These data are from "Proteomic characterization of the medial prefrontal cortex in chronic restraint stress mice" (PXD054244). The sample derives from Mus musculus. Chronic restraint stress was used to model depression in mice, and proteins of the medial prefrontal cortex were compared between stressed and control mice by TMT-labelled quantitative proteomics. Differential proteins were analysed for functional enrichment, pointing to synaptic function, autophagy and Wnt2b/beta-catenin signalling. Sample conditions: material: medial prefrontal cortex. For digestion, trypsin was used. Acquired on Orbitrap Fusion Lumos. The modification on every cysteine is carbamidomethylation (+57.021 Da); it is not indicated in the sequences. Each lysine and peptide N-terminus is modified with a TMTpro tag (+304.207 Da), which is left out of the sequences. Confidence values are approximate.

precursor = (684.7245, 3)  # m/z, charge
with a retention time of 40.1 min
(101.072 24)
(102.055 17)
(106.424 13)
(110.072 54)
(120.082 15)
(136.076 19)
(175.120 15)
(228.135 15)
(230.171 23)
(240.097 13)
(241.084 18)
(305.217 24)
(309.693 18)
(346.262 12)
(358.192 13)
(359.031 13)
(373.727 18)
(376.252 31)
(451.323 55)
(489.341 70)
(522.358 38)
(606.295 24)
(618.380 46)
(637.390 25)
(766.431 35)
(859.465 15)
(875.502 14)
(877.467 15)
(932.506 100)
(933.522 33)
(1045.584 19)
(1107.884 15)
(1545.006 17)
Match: AIEQADLLQEDAK (very strong, 99%)
Chemical formula: C77[13C]14H152N18[15N]4O30
Calculated mass: 2051.1396 Da
Error: +5.9 ppm
Backbone bonds with an ion: 9 of 12
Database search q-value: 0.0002
Precursor neutral mass: 2051.152 Da
Residues the ladder does not order: Q4-D6, L8-Q9
Assignments: 101.072 immonium Q, 102.055 immonium E, 305.217 whole tag, 376.252 b1, 451.323 y1, 489.341 b2, 522.358 y2, 618.380 b3, 637.390 y3, 766.431 y4, 877.467 y5-NH3, 932.506 b6, 1045.584 b7